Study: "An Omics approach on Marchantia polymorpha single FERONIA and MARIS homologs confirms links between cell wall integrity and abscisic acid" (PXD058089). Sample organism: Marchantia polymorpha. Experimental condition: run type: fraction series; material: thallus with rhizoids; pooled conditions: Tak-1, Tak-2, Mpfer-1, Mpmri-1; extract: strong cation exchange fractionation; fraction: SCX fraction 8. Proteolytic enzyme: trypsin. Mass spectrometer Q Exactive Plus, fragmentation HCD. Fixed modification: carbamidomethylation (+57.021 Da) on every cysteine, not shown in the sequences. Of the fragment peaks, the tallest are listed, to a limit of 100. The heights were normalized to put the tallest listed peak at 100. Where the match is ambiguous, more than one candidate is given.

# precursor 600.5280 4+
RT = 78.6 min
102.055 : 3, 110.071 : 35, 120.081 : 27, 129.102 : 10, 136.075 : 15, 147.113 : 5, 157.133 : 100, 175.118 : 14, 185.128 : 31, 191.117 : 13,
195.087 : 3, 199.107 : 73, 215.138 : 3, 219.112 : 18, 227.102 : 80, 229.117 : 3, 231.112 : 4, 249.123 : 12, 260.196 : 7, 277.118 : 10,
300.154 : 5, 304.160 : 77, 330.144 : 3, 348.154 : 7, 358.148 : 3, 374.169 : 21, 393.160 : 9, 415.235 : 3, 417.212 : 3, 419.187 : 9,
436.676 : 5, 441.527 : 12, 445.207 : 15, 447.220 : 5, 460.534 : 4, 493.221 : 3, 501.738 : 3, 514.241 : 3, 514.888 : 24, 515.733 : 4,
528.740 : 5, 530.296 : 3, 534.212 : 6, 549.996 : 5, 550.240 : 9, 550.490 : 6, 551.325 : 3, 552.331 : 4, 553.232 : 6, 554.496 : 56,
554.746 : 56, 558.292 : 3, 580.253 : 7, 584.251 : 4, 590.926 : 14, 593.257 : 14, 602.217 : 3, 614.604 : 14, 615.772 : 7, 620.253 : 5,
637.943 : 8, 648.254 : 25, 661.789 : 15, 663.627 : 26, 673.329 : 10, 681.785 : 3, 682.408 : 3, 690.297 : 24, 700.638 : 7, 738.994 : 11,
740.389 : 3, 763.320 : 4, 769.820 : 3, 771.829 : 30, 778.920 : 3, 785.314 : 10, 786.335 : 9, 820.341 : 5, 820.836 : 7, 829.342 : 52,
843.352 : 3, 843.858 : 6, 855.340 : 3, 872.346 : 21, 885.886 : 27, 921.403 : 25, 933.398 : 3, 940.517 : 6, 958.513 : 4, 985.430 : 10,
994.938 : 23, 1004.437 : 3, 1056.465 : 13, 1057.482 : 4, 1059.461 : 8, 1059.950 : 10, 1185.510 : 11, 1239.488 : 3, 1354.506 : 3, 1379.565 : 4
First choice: ALPEFAIDYGHEALSHNDDER (secure)
Precursor mass error: +0.1 ppm | Explained intensity: 86% | Organism: Marchantia polymorpha | Neutral mass: 2398.083 Da | Order not shown by the fragments: A1-L2
Peak assignments:
157.133 a2
227.102 internal PE
304.160 y2
199.107 internal PE-CO
554.746 y19⁴⁺+i
554.496 y19⁴⁺
829.342 y14²⁺
110.071 H immonium
185.128 b2
771.829 y13²⁺
885.886 y15²⁺
120.081 F immonium
663.627 y17³⁺
648.254 y5
921.403 y16²⁺
690.297 y12²⁺
514.888 y13³⁺
994.938 y17²⁺
872.346 y7
374.169 internal PEF
219.112 internal FA
445.207 internal PEFA
136.075 Y immonium
661.789 y11²⁺
593.257 y10²⁺
614.604 y16³⁺
175.118 y1
590.926 y15³⁺
1056.465 y9
191.117 internal FA-CO
441.527 y11³⁺
249.123 internal EF-CO
1185.510 y10
738.994 y19³⁺
785.314 y6
277.118 internal EF
985.430 y8
393.160 y6²⁺
419.187 y3
1059.461 y18²⁺
348.154 internal EFA
820.836 y14-NH3²⁺
534.212 y4
553.232 y14³⁺
528.740 y9²⁺
820.341 y14-H2O²⁺
436.676 y7²⁺
300.154 internal AID
447.220 internal FAID
763.320 y13-NH3²⁺
584.251 y10-H2O²⁺
460.534 y12³⁺
530.296 a5
493.221 y8²⁺
681.785 y12-NH3²⁺
330.144 internal EFA-H2O
558.292 b5
358.148 internal YGH
195.087 internal GH
102.055 E immonium
229.117 internal ID